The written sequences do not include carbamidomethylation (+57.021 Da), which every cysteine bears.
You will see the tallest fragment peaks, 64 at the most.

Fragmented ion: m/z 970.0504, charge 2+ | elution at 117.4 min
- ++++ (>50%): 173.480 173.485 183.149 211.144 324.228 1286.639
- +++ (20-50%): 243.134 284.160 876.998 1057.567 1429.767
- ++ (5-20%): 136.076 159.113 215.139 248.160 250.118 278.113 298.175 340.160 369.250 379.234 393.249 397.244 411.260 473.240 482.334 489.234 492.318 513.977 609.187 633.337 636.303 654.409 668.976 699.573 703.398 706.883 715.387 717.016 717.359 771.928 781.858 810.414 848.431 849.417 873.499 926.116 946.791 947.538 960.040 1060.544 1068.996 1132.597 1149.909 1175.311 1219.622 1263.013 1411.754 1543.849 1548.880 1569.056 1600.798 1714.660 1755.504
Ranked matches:
#1 SVPILPISGW(+15.99)LGDNLITK 0.75
Observed mass: 1938.086 Da
Fragment assignments: 324.228 is int PIL | 1429.767 is y13 | 1057.567 is y9-H2O | 876.998 is y16(2+) | 284.160 is b3 | 715.387 is y13(2+) | 492.318 is b5-H2O | 771.928 is y14(2+) | 397.244 is b4 | 159.113 is a2 | 248.160 is y2 | 1132.597 is y10 | 379.234 is b4-H2O | 1219.622 is y11 | 411.260 is int LPIS | 369.250 is a4 | 1411.754 is y13-H2O | 703.398 is y6 | 873.499 is y8 | 298.175 is int PIS

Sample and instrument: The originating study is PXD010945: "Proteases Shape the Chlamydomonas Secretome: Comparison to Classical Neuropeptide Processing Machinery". Taxon: Chlamydomonas reinhardtii. Sample details: material: soluble secretome of mating gametes; extract: SDS-PAGE gel slice, tryptic digest. The proteins were cleaved with trypsin. Mass spectrometer: Orbitrap Fusion. Fragmentation method: HCD.